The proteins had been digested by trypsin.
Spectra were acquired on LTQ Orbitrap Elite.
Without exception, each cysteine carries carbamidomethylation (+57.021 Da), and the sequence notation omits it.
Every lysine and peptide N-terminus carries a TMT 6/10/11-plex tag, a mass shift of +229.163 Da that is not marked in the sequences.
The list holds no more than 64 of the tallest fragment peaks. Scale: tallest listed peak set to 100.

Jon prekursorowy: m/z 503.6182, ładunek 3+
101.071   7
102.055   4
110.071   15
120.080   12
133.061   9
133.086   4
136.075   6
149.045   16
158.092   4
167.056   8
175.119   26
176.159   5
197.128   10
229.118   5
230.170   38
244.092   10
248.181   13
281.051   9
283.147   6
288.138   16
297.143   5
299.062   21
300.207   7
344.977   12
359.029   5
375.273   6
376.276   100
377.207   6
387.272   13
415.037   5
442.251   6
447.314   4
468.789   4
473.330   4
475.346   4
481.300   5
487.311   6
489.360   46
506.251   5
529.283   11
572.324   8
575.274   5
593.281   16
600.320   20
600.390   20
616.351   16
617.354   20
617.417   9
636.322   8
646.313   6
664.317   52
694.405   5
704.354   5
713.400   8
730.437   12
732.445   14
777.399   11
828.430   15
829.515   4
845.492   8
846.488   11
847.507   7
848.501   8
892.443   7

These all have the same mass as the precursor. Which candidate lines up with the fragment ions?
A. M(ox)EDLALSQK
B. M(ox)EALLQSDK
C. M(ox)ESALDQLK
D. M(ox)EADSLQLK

Answer C: M(ox)ESALDQLK.

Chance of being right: 0.99
Assigned peaks: 101.07 Q immonium; 102.06 E immonium; 230.17 intact tag; 376.28 y1; 377.21 b1; 442.25 b2-CH4SO; 489.36 y2; 506.25 b2; 529.28 b3-CH4SO; 575.27 b3-H2O; 593.28 b3; 600.32 b4-CH4SO; 600.39 y3-NH3; 617.42 y3; 636.32 a4; 646.31 b4-H2O; 664.32 b4; 713.40 b5-CH4SO; 732.45 y4; 777.40 b5; 828.43 b6-CH4SO